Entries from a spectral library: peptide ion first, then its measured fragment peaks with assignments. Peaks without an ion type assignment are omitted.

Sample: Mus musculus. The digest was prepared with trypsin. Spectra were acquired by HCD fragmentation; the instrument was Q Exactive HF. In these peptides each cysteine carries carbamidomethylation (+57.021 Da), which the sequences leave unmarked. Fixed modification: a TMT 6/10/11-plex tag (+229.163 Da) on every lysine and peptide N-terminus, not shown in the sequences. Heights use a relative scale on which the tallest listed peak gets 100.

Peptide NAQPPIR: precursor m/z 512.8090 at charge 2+
157.108;4 y1-H2O
158.092;21 y1-NH3
175.119;83 y1
230.170;87 cleaved tag
271.176;6 y2-NH3
308.197;10 internal-PPI
316.218;9 a1
323.171;3 internal-QPP
344.213;24 b1
368.229;23 y3-NH3
385.255;4 y3
387.254;12 a2
415.250;42 b2
465.282;61 y4-NH3
482.309;30 y4
504.297;3 parent-NH3^2
515.314;18 a3
526.283;9 b3-NH3
543.309;100 b3
610.366;3 y5
640.362;3 b4
681.405;11 y6
Reliability: 0.99

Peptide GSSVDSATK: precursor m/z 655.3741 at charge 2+
230.170;100 cleaved tag
259.197;6 a1
287.191;16 b1
302.135;2 internal-SVD
346.229;12 a2
374.223;15 b2
376.275;28 y1
433.261;13 a3
443.245;4 b3-H2O
459.313;1 y2-H2O
461.256;28 b3
477.324;23 y2
532.329;18 a4
542.314;2 b4-H2O
548.361;13 y3
560.324;13 b4
617.383;2 y4-H2O
635.393;43 y4
646.367;3 parent-H2O^2
657.341;2 b5-H2O
675.352;71 b5
734.389;6 a6
744.373;4 b6-H2O
750.420;15 y5
762.384;22 b6
805.426;11 a7
815.411;4 b7-H2O
833.421;13 b7
849.488;4 y6
906.474;3 a8
916.458;3 b8-H2O
934.469;7 b8
936.522;4 y7
1023.553;4 y8
Reliability: 0.99

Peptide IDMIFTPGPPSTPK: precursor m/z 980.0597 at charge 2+
120.081;8 imm(F)
155.081;9 internal-PG
230.170;100 cleaved tag
315.259;9 a1
343.254;22 b1
376.276;25 y1
458.281;77 b2
473.329;79 y2
561.327;9 a3
589.322;43 b3
674.411;8 a4
702.407;42 b4
758.463;10 y5
849.476;23 b5
855.513;12 y6
Reliability: 0.99

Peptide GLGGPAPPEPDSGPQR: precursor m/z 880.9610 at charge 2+
155.081;3 internal-GP
158.092;3 y1-NH3
175.119;19 y1
195.113;3 internal-PP
199.108;2 internal-PE-CO
212.103;1 internal-GGP
226.119;14 internal-PQ
227.103;4 internal-PE
230.170;33 cleaved tag
242.114;1 internal-SGP
259.197;7 a1
283.140;1 internal-GPQ
286.151;3 y2-NH3
287.191;30 b1
300.119;1 internal-PDS
323.172;2 internal-GPAP
324.155;12 internal-PPE
357.141;3 internal-PDSG
370.172;3 internal-SGPQ
372.281;24 a2
383.204;13 y3-NH3
400.230;6 y3
400.275;14 b2
429.302;1 a3
439.182;1 internal-PEPD
440.225;5 y4-NH3
457.251;8 y4
457.297;20 b3
486.323;6 a4
514.319;42 b4
526.273;3 y5-H2O
527.257;7 y5-NH3
536.235;14 internal-PPEPD
544.284;100 y5
582.251;3 internal-PDSGPQ
583.378;3 a5
611.372;11 b5
623.267;2 internal-PPEPDS
642.283;3 y6-NH3
654.414;44 a6
682.409;49 b6
739.336;6 y7-NH3
756.364;31 y7
779.462;2 b7
977.564;6 a9
982.459;7 y9
1005.559;7 b9
1061.501;1 y10-H2O
1062.486;8 y10-NH3
1079.512;20 y10
1150.546;4 y11
1217.634;3 b11
1247.604;5 y12
1304.620;3 y13
1361.640;7 y14
1474.726;1 y15
Reliability: 0.99